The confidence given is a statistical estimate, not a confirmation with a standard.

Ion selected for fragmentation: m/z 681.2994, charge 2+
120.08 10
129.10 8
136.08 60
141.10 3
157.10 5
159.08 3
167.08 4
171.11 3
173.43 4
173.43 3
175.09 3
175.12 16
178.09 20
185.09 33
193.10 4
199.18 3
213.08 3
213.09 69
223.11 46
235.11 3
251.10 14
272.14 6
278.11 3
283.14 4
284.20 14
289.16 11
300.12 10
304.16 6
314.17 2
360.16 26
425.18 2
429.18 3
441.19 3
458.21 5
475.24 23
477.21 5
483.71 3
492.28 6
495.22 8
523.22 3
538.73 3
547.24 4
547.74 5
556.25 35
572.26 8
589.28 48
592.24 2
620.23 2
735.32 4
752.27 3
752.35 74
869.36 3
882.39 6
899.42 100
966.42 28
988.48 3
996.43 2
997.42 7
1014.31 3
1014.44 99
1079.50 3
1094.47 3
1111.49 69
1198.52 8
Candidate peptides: {"YSPDFYNWNR": "firm, 99%"}
PTMs: none | Calculated mass: 1360.5836 Da | Precursor mass error: +0.4 ppm | Explained intensity: 83% | Bond coverage: 9 of 9 | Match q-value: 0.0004 | Residues the ladder does not order: none
Ion assignments: 120.08: F immonium; 136.08: Y immonium; 157.10: internal SP-CO; 167.08: internal SP-H2O; 175.12: y1; 185.09: internal SP; 213.09: internal PD; 223.11: a2; 251.10: b2; 272.14: y2-NH3; 278.11: internal YN; 289.16: y2; 300.12: internal SPD; 360.16: internal PDF; 425.18: internal FYN; 458.21: y3-NH3; 475.24: y3; 523.22: internal PDFY; 547.24: y8-H2O(2+); 547.74: y8-NH3(2+); 556.25: y8(2+); 572.26: y4-NH3; 589.28: y4; 592.24: b5-H2O; 735.32: y5-NH3; 752.35: y5; 882.39: y6-NH3; 899.42: y6; 996.43: y7-H2O; 997.42: y7-NH3; 1014.44: y7; 1094.47: y8-NH3; 1111.49: y8; 1198.52: y9

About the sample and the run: The protease used was trypsin. The instrument was Orbitrap Fusion, and the fragmentation method was HCD.